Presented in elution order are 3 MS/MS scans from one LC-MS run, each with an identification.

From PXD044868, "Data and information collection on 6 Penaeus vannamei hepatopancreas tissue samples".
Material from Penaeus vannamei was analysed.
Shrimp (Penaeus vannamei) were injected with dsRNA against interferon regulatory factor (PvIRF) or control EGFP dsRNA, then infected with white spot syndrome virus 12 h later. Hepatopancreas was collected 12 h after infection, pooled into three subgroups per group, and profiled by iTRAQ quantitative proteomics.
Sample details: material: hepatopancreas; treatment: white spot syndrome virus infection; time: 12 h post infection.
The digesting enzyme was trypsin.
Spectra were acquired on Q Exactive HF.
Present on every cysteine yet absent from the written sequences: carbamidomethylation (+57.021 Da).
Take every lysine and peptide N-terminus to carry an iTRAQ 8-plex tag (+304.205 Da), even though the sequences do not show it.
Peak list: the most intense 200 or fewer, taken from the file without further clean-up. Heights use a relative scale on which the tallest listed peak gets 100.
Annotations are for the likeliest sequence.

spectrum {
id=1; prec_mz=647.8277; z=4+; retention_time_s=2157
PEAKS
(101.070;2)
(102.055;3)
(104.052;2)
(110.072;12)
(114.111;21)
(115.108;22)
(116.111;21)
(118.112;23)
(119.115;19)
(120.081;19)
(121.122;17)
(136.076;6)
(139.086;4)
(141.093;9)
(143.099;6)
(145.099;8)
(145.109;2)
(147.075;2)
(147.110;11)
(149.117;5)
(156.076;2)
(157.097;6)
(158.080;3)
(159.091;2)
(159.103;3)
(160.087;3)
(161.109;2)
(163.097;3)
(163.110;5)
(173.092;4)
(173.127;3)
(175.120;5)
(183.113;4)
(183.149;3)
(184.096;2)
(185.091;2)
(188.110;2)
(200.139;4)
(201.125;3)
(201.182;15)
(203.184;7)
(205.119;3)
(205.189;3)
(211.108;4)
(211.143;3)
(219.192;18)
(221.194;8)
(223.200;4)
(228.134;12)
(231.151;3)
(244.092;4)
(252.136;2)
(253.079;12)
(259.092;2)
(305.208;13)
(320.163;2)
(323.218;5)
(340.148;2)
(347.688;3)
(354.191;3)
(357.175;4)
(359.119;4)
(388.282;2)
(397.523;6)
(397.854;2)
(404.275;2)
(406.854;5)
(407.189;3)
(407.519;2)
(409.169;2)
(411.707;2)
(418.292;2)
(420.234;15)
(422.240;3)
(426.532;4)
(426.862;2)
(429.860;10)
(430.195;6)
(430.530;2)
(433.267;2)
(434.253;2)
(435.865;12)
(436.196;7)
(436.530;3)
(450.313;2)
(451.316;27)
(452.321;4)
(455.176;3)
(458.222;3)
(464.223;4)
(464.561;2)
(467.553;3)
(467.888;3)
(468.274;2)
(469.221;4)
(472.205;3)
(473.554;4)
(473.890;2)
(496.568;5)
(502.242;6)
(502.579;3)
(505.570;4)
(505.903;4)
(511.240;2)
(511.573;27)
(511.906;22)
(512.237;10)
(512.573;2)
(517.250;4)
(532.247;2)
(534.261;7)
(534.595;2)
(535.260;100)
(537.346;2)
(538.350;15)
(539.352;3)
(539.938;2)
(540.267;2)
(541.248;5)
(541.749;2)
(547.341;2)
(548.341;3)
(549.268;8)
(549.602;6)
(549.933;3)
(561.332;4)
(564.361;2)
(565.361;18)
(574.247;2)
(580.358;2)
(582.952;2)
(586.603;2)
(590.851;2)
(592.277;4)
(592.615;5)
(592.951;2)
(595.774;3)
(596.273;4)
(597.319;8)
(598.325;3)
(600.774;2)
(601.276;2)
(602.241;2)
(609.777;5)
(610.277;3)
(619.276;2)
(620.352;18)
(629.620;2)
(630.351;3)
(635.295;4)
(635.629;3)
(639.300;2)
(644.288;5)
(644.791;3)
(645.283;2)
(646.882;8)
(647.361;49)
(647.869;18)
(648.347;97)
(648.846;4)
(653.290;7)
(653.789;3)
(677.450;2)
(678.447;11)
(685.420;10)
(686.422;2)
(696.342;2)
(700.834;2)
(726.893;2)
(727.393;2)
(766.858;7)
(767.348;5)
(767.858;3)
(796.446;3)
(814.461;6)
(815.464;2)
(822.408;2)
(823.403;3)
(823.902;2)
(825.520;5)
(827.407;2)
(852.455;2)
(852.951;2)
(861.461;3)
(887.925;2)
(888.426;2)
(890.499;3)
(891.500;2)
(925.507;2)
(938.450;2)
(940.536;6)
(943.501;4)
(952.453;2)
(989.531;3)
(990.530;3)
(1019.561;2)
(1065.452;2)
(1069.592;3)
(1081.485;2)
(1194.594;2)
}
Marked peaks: 451.316 y1 +K, 538.350 y2 +S, 685.420 y3 +F, 814.461 y4 +E, 943.501 y5 +E, 354.191 b3^2 +RMD, 822.408 b4 +D, 411.707 b4^2, 469.221 b5^2 +D, 1081.485 b7 +GS, 541.248 b7^2, 609.777 b8^2 +H, 406.854 b8^3, 653.290 b9^2 +S, 435.865 b9^3, 473.554 b10^3 +L, 766.858 b11^2 +N, 511.573 b11^3, 823.403 b12^2 +L, 549.268 b12^3, 887.925 b13^2 +E, 592.277 b13^3, 635.295 b14^3 +E, 796.446 y4-H2O, 532.247 b7-H2O^2, 600.774 b8-H2O^2, 644.288 b9-H2O^2, 700.834 b10-H2O^2, 564.361 a2, 357.175 internal NLE, 102.055 imm E, 104.052 imm M, 110.072 imm H, 114.111 reporter, 115.108 reporter, 116.111 reporter, 118.112 reporter, 119.115 reporter, 121.122 reporter, 407.189 b8^3 13C, 407.519 b8^3 13C2, 436.196 b9^3 13C, 436.530 b9^3 13C2, 452.321 y1 13C, 473.890 b10^3 13C, 511.906 b11^3 13C, 512.237 b11^3 13C2, 512.573 b11^3 13C3, 539.352 y2 13C, 541.749 b7^2 13C, 549.602 b12^3 13C, 549.933 b12^3 13C2, 592.615 b13^3 13C, 592.951 b13^3 13C2, 601.276 b8-H2O^2 13C, 610.277 b8^2 13C, 635.629 b14^3 13C, 644.791 b9-H2O^2 13C, 653.789 b9^2 13C, 686.422 y3 13C, 815.464 y4 13C, 823.902 b12^2 13C, 888.426 b13^2 13C
Candidate peptides:
  RMDDDGSHSLNLEEFSK 0.99

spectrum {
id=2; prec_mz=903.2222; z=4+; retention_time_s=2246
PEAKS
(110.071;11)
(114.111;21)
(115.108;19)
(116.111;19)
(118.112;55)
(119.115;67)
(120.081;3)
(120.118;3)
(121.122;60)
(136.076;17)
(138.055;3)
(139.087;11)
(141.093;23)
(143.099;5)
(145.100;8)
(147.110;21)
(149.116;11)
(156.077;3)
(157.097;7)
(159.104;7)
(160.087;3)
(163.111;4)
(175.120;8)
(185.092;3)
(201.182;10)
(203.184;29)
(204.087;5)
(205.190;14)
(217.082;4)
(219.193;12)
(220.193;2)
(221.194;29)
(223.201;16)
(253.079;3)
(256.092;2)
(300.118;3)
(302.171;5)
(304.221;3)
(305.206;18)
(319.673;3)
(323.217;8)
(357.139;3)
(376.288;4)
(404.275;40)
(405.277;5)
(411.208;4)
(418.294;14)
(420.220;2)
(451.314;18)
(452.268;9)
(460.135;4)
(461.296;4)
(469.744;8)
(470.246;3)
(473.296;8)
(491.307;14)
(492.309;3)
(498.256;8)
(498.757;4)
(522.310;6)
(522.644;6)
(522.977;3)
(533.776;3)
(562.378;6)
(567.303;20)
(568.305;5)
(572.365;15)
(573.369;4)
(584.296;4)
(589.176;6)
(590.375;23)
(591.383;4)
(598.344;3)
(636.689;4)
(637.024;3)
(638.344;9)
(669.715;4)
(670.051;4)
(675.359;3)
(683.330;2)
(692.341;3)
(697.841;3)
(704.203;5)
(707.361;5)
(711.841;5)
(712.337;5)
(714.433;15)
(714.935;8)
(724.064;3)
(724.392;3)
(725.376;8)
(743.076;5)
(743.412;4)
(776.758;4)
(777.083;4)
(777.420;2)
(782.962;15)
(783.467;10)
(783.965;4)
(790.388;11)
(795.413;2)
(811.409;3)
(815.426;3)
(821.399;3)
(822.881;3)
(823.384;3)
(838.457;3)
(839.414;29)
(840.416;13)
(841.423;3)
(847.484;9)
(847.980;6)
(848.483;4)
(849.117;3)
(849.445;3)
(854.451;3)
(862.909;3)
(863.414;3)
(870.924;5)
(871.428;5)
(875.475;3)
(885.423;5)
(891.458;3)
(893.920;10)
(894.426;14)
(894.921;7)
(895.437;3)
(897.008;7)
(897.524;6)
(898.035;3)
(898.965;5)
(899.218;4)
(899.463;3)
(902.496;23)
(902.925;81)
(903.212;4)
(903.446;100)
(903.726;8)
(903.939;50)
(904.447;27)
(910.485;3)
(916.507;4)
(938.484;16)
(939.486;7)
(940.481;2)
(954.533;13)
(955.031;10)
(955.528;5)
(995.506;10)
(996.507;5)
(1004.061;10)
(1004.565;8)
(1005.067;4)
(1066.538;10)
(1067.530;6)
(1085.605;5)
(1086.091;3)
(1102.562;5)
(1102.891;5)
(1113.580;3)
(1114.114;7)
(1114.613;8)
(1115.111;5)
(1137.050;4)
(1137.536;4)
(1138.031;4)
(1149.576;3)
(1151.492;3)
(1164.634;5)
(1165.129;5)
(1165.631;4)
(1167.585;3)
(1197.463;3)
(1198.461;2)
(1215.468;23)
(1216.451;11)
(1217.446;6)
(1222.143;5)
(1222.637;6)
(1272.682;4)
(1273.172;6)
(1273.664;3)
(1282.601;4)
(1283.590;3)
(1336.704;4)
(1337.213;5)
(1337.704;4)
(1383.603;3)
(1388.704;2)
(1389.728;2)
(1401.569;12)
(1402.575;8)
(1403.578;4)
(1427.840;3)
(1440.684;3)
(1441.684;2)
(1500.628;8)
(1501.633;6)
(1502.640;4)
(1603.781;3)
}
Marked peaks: 451.314 y1 +K, 1427.840 y8, 714.433 y8^2, 782.962 y9^2 +H, 522.310 y9^3, 847.484 y10^2 +E, 897.008 y11^2 +V, 598.344 y11^3, 954.533 y12^2 +D, 636.689 y12^3, 1004.061 y13^2 +V, 669.715 y13^3, 1085.605 y14^2 +Y, 724.064 y14^3, 1114.114 y15^2 +G, 743.076 y15^3, 1164.634 y16^2 +T, 776.758 y16^3, 1222.143 y17^2 +D, 1272.682 y18^2 +T, 1336.704 y20^2 +GA, 891.458 y20^3, 567.303 b2 +FD, 638.344 b3 +A, 725.376 b4 +S, 839.414 b5 +N, 938.484 b6 +V, 995.506 b7 +G, 1066.538 b8 +A, 1167.585 b9 +T, 1282.601 b10 +D, 1440.684 b12 +TG, 707.361 b4-H2O, 821.399 b5-H2O, 1149.576 b9-H2O, 910.485 a6, 898.965 p-NH3^4, 110.071 imm H, 136.076 imm Y, 114.111 reporter, 115.108 reporter, 116.111 reporter, 118.112 reporter, 119.115 reporter, 120.118 reporter, 121.122 reporter, 522.644 y9^3 13C, 522.977 y9^3 13C2, 568.305 b2 13C, 637.024 y12^3 13C, 670.051 y13^3 13C, 714.935 y8^2 13C, 724.392 y14^3 13C, 743.412 y15^3 13C, 783.467 y9^2 13C, 783.965 y9^2 13C2, 840.416 b5 13C, 841.423 b5 13C2, 847.980 y10^2 13C, 848.483 y10^2 13C2, 899.218 p-NH3^4 13C, 899.463 p-NH3^4 13C2, 939.486 b6 13C, 955.031 y12^2 13C, 955.528 y12^2 13C2, 996.507 b7 13C, 1004.565 y13^2 13C, 1005.067 y13^2 13C2, 1114.613 y15^2 13C, 1115.111 y15^2 13C2, 1165.129 y16^2 13C, 1165.631 y16^2 13C2, 1222.637 y17^2 13C, 1337.213 y20^2 13C, 1337.704 y20^2 13C2, 1441.684 b12 13C
Candidate peptides:
  FDASNVGATDTGYVDVEHGSESALKK 0.99

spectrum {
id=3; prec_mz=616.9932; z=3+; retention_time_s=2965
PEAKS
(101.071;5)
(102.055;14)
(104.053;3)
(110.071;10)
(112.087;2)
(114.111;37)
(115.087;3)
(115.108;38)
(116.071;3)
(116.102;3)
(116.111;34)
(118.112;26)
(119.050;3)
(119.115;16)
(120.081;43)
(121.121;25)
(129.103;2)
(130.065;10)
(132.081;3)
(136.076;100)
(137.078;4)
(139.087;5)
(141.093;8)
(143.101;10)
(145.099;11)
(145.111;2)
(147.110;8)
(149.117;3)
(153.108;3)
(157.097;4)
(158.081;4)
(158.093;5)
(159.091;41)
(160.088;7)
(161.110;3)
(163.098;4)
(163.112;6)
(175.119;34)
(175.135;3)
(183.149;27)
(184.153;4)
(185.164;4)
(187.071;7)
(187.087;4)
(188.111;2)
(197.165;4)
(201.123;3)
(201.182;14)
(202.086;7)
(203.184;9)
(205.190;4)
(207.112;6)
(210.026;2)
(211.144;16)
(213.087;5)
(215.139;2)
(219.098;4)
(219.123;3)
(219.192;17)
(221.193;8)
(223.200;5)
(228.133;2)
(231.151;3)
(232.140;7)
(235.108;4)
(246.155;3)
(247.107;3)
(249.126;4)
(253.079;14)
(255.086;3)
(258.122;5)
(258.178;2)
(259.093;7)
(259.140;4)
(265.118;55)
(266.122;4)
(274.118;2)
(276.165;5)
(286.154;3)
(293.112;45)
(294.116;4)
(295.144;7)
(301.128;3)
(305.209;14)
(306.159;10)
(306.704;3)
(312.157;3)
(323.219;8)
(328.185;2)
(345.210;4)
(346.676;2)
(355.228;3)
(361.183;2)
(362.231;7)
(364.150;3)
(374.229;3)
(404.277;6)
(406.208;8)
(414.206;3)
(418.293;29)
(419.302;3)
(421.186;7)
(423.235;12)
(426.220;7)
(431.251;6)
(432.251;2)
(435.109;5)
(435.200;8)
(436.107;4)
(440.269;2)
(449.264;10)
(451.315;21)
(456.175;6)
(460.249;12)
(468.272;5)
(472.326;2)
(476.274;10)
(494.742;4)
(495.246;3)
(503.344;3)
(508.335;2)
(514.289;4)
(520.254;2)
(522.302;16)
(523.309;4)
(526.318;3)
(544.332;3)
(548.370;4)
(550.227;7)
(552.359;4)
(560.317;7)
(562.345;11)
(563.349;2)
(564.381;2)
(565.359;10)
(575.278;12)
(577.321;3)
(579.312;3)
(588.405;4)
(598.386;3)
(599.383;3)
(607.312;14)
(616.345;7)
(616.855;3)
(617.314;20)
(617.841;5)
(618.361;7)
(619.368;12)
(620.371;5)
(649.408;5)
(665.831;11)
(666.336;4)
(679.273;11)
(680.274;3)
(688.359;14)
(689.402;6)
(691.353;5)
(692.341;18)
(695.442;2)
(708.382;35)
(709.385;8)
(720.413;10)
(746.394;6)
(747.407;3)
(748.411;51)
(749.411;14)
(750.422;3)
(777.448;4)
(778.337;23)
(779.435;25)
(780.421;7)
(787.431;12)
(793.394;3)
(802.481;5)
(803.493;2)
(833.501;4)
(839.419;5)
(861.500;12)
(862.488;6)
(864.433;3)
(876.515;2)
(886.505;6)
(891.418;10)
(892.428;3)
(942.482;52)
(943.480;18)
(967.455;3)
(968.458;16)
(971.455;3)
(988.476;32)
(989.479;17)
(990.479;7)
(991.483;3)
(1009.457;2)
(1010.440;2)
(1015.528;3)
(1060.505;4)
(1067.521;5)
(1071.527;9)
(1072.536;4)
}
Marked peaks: 175.119 y1 +R, 306.159 y2 +M, 435.200 y3 +E, 550.227 y4 +D, 679.273 y5 +E, 778.337 y6 +V, 891.418 y7 +I, 988.476 y8 +P, 494.742 y8^2, 362.231 b1 +G, 449.264 b2 +S, 562.345 b3 +L, 619.368 b4 +G, 748.411 b5 +E, 861.500 b6 +L, 158.093 y1-NH3, 971.455 y8-NH3, 692.341 y12-NH3^2, 431.251 b2-H2O, 544.332 b3-H2O, 720.413 a5, 833.501 a6, 102.055 imm E, 104.053 imm M, 112.087 imm R-NH3, 305.209 intact tag, 114.111 reporter, 115.108 reporter, 116.102 reporter, 116.111 reporter, 118.112 reporter, 119.115 reporter, 121.121 reporter, 432.251 b2-H2O 13C, 495.246 y8^2 13C, 563.349 b3 13C, 620.371 b4 13C, 680.274 y5 13C, 749.411 b5 13C, 892.428 y7 13C, 989.479 y8 13C, 990.479 y8 13C2, 991.483 y8 13C3
Candidate peptides:
  GSLGELPIVEDEMR 0.99